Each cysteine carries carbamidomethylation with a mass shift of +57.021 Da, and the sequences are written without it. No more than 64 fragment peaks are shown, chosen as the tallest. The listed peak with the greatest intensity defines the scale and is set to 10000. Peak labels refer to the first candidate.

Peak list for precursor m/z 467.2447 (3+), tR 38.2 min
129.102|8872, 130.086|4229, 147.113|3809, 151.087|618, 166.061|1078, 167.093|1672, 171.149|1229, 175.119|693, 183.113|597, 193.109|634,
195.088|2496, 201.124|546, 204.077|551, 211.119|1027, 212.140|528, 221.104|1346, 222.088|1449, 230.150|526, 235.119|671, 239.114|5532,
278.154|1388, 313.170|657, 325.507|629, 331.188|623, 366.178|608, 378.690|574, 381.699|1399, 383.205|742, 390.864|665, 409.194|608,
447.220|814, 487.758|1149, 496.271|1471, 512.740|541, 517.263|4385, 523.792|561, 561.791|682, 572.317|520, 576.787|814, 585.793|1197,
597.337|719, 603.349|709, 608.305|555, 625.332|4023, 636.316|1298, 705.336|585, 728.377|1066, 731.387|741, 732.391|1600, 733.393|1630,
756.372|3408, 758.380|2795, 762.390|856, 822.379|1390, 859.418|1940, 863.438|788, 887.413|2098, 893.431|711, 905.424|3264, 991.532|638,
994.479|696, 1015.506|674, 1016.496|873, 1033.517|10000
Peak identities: y1 (147.113), y2 (278.154), y3 (409.194), y8 (1033.517), y8^2+ (517.263), y9^2+ (585.793), y9^3+ (390.864), y10^2+ (636.316), b2 (230.150), b8 (991.532), b8^2+ (496.271), b9^2+ (561.791), y1-H2O (129.102), y1-NH3 (130.086), y8-H2O (1015.506), y8-NH3 (1016.496), y9-H2O^2+ (576.787), b2-H2O (212.140), b8-NH3^2+ (487.758), int(PER) (383.205), int(PERLE) (625.332), int(PERLEM) (756.372)
Assignment: KTHPERLEMMK
Probability: 0.99
Modified residues: none
Theoretical neutral mass: 1398.7112 Da
Source protein: Large ribosomal subunit protein bL33 (rpmG, Q8RHH9)
Organism: Fusobacterium nucleatum
Precursor neutral mass: 1398.712 Da
Residues whose order the peaks leave open: P4-E8

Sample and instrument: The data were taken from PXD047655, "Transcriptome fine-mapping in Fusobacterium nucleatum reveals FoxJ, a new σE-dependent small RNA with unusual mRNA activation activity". This sample is of Fusobacterium nucleatum subsp. nucleatum ATCC 23726 origin. Digestion protease: trypsin. Acquisition: HCD on Orbitrap Fusion.